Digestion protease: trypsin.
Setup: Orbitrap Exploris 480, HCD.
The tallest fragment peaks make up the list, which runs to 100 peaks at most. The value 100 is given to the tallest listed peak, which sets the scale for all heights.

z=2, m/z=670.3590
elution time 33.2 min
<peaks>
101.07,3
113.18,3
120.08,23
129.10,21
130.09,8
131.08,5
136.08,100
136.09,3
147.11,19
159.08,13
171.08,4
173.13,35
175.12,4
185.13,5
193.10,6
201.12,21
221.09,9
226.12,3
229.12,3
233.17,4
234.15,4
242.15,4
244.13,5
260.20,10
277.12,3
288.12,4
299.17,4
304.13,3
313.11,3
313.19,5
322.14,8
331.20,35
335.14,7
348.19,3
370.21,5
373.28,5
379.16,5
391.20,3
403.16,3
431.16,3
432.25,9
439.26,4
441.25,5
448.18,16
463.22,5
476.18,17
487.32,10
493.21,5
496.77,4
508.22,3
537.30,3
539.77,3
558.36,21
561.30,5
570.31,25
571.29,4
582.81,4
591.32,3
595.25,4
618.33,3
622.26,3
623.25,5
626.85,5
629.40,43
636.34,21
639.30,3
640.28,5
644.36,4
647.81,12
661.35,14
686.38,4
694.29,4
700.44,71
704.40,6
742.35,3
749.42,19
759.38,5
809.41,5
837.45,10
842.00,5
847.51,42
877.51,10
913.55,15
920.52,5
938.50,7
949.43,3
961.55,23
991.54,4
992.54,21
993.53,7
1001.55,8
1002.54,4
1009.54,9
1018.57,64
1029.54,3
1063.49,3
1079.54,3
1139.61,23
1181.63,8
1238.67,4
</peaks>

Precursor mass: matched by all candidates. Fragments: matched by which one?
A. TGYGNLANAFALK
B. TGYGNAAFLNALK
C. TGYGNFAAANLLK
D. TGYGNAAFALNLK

Final answer: C, TGYGNFAAANLLK. b and y ion matches: 12 for A, 13 for B, 18 for C and 14 for D.

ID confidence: very strong
Fragment matches: 120.08 immonium F, 129.10 y1-H2O, 130.09 y1-NH3, 131.08 a2, 136.08 immonium Y, 147.11 y1, 159.08 b2, 193.10 internal-GY-CO, 221.09 internal-GY, 260.20 y2, 299.17 internal-ANL, 304.13 b3-H2O, 322.14 b3, 335.14 internal-YGN, 370.21 internal-AANL, 373.28 y3, 379.16 b4, 476.18 b5-NH3, 487.32 y4, 493.21 b5, 558.36 y5, 582.81 y11-NH3^2, 591.32 y11^2, 622.26 b6-H2O, 623.25 b6-NH3, 629.40 y6, 640.28 b6, 661.35 p-H2O^2, 694.29 b7-NH3, 700.44 y7, 847.51 y8, 949.43 b10-H2O, 961.55 y9, 1001.55 y10-NH3, 1018.57 y10, 1063.49 b11-NH3, 1181.63 y11, 1238.67 y12